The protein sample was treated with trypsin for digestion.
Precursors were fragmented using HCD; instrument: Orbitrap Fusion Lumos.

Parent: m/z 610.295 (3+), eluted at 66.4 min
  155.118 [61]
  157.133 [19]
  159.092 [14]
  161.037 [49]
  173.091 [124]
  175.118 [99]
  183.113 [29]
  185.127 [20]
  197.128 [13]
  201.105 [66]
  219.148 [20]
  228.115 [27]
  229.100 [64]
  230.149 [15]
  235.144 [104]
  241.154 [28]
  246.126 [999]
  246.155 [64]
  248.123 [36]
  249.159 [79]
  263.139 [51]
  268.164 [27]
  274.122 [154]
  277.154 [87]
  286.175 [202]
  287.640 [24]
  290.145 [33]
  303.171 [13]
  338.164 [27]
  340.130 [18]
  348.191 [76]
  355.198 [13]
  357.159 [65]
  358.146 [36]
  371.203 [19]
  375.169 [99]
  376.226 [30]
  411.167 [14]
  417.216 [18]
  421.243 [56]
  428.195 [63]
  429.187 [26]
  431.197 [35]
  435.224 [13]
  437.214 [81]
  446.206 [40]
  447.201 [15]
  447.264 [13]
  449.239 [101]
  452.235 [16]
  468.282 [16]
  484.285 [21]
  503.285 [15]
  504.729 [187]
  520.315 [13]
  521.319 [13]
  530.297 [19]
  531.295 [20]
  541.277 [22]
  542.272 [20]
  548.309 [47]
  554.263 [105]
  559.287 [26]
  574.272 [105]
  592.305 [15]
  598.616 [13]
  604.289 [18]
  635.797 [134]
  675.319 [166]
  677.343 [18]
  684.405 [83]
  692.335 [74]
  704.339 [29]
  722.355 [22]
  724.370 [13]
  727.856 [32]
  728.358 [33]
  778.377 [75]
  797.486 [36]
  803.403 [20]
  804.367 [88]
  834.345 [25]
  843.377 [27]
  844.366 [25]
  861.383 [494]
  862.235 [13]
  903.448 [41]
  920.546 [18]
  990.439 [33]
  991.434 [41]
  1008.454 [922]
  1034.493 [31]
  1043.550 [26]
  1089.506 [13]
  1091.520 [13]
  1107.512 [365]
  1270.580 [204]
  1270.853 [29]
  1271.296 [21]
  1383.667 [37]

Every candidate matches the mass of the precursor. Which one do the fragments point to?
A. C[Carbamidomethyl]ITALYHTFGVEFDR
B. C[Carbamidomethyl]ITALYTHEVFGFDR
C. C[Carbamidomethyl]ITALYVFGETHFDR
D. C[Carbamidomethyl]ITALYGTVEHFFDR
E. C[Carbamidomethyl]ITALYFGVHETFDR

Option C: C[Carbamidomethyl]ITALYVFGETHFDR.

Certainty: 0.99
Assignments:
157.133,int(AL-CO)
173.091,int(TA)
175.118,y1
185.127,int(AL)
235.144,int(YV-CO)
246.126,a2
249.159,int(LY-CO)
263.139,int(YV)
268.164,int(ITA-H2O)
274.122,b2
277.154,int(LY)
286.175,int(ITA)
287.640,y4^2+
290.145,y2
338.164,y5^2+
348.191,int(ALY)
357.159,b3-H2O
375.169,b3
376.226,int(LYV)
428.195,b4-H2O
431.197,y7^2+
437.214,y3
446.206,b4
449.239,int(TALY)
504.729,y8^2+
531.295,a5
541.277,b5-H2O
554.263,y9^2+
559.287,b5
574.272,y4
604.289,p-H2O^3+
635.797,y10^2+
675.319,y5
692.335,y11^2+
704.339,b6-H2O
722.355,b6
727.856,y12^2+
728.358,y12^2+ isotope
778.377,y13^2+
803.403,b7-H2O
804.367,y6
843.377,y7-H2O
844.366,y7-NH3
861.383,y7
990.439,y8-H2O
991.434,y8-NH3
1008.454,y8
1089.506,y9-H2O
1107.512,y9
1270.580,y10
1383.667,y11